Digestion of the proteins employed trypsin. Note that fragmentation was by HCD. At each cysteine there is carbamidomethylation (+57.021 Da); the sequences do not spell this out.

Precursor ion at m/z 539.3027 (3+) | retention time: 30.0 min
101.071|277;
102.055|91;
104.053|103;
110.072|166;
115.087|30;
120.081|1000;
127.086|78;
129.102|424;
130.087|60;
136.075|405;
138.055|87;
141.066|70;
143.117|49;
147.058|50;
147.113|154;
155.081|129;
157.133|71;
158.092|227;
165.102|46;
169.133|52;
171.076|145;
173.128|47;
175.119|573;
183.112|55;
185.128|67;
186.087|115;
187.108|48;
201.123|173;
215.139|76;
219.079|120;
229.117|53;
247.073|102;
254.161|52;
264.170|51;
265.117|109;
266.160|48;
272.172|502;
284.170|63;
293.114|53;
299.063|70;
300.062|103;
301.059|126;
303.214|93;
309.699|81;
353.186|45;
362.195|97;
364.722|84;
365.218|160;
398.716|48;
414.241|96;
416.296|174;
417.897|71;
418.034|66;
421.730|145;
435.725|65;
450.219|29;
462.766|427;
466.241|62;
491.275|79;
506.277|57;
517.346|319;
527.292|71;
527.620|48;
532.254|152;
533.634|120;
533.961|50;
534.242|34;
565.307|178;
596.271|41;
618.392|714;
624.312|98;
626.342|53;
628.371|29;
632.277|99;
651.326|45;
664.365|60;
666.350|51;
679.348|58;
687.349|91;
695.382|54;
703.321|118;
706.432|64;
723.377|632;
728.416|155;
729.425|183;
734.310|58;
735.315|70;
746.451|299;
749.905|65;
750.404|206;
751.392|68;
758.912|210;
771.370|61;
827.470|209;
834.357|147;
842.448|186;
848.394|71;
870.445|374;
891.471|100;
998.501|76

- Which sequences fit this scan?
  VPRPDTGFQTTIKR
Estimated confidence: 0.99

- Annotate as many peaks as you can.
  immonium F = 120.081, y5 = 618.392, b7 = 723.377, y1 = 175.119, b8 = 870.445, y4 = 517.346, y6 = 746.451, immonium Q = 101.071, y1-NH3 = 158.092, y13 2+ = 758.912, y13-NH3 2+ = 750.404, a8 = 842.448, y6-NH3 = 729.425, b5 = 565.307, y3 = 416.296, y6-NH3 2+ = 365.218, internal PRPDTG = 624.312, b7 2+ = 362.195, y2 = 303.214, y6-H2O 2+ = 364.722, y5 2+ = 309.699, internal TI = 215.139, b9 = 998.501, y13-H2O 2+ = 749.905, b8 2+ = 435.725, internal PRPD = 466.241, y13 3+ = 506.277, a7 = 695.382, a2 = 169.133, internal PR = 254.161, b6 = 666.350, b7-H2O 2+ = 353.186